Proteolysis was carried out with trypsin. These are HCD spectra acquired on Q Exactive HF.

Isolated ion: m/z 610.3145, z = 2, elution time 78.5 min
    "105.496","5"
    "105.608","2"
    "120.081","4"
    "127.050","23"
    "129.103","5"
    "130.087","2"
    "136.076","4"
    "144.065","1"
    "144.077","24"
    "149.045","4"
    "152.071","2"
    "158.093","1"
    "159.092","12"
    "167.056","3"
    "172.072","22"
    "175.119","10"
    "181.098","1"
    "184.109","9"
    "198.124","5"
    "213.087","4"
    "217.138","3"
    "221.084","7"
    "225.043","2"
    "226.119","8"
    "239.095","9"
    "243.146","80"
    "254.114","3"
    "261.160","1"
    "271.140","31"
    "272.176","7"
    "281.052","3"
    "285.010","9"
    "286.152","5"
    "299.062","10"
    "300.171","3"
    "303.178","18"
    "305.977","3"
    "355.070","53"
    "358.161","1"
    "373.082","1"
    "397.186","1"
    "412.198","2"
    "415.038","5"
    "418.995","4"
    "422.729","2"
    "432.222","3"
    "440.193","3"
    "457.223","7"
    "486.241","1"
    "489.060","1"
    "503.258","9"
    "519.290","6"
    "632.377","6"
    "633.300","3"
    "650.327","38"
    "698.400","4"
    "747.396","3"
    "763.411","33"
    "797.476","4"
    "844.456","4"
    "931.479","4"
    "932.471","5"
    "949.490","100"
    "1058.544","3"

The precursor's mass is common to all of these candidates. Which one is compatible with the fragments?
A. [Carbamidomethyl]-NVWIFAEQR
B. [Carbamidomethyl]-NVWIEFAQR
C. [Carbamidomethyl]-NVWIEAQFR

Pick A, [Carbamidomethyl]-NVWIFAEQR.

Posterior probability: 85%
Fragment assignments:
949.490  y7
243.146  a2
650.327  y5
763.411  y6
271.140  b2
144.077  a1
172.072  b1
303.178  y2
159.092  immonium W
175.119  y1
503.258  y4
272.176  int. WI-CO
457.223  b3
932.471  y7-NH3
286.152  y2-NH3
931.479  y7-H2O
120.081  immonium F
440.193  b3-NH3
300.171  int. WI
254.114  b2-NH3
633.300  y5-NH3
432.222  y3
261.160  int. IF
158.093  y1-NH3